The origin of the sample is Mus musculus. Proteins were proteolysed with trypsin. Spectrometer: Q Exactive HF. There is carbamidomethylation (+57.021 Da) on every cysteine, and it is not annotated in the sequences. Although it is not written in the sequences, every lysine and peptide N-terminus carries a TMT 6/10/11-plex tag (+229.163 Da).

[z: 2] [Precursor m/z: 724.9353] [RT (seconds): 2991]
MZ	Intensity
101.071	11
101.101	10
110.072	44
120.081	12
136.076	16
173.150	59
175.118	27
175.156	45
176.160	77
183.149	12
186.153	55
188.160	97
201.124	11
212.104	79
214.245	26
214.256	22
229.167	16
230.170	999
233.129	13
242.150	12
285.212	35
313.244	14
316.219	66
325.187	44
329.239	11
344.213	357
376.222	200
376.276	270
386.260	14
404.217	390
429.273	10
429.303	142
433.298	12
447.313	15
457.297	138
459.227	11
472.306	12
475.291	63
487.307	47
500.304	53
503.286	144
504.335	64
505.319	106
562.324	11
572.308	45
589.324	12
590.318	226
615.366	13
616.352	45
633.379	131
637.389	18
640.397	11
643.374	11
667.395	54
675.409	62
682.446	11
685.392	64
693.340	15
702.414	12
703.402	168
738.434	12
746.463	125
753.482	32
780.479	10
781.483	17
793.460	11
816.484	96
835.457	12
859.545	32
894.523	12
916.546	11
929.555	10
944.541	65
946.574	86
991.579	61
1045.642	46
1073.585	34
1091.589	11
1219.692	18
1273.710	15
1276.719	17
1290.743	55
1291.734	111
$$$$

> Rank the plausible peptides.
1. VQM[Oxidation]VLQEK - very strong, 99%

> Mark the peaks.
Q immonium = 101.071, cleaved tag = 230.170, b1 = 329.239, y1 = 376.276, a2 = 429.303, b2 = 457.297, y2-H2O = 487.307, y2 = 505.319, y3-H2O = 615.366, y3-NH3 = 616.352, y3 = 633.379, a4 = 675.409, b4-H2O = 685.392, b4 = 703.402, y4 = 746.463, b5 = 816.484, a6 = 916.546, b6 = 944.541, b7 = 1073.585

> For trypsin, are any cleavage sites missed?
None present.